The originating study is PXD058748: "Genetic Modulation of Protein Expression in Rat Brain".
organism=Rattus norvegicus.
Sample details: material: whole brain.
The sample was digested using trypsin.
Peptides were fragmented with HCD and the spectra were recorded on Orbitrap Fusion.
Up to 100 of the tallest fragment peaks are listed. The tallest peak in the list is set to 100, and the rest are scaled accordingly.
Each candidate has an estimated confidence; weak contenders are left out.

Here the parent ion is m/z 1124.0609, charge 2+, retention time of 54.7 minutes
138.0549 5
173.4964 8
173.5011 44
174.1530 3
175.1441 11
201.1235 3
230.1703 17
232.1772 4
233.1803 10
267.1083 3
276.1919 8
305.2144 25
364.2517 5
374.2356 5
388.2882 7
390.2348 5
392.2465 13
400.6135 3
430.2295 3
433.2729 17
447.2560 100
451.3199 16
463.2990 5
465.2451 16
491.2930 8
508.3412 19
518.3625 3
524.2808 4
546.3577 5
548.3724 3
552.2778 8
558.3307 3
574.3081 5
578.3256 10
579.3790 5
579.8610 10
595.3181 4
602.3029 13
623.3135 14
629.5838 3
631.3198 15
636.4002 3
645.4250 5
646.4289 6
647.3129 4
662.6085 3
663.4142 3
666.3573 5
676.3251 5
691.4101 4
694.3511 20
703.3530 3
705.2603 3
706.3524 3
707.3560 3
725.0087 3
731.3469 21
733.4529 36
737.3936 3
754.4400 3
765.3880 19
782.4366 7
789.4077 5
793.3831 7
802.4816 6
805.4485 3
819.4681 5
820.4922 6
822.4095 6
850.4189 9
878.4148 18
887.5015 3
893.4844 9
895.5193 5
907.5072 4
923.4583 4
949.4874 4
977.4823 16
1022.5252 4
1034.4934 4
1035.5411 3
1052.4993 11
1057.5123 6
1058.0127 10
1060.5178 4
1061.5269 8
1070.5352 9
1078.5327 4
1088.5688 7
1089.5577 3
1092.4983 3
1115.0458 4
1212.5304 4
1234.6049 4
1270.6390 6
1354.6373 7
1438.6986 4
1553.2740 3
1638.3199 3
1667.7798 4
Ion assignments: 451.3199 y(1) +K(tmtpro), 508.3412 y(2) +G, 579.3790 y(3) +A, 636.4002 y(4) +G, 733.4529 y(5) +P, 893.4844 y(6) +C(cam), 1022.5252 y(7) +E, 1270.6390 y(9) +TF, 465.2451 b(1) +(tmtpro)-C(cam), 602.3029 b(2) +H, 731.3469 b(3) +E, 878.4148 b(4) +F, 977.4823 b(5) +V, 1078.5327 b(6) +T, 1354.6373 b(8) +FE, 1060.5178 b(6)-H2O, 574.3081 a(2), 703.3530 a(3), 850.4189 a(4), 949.4874 a(5), 305.2144 intact tag
Match: (tmtpro)-C(cam)HEFVTFEC(cam)PGAGK(tmtpro) [99%]
Chemical formula: C87[13C]14H153N21[15N]4O28S2
Calculated mass: 2246.1109 Da
Bond coverage: 13 of 13
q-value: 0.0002
Protein: Protein kinase C gamma type (Prkcg, P63319)
Observed mass: 2246.107 Da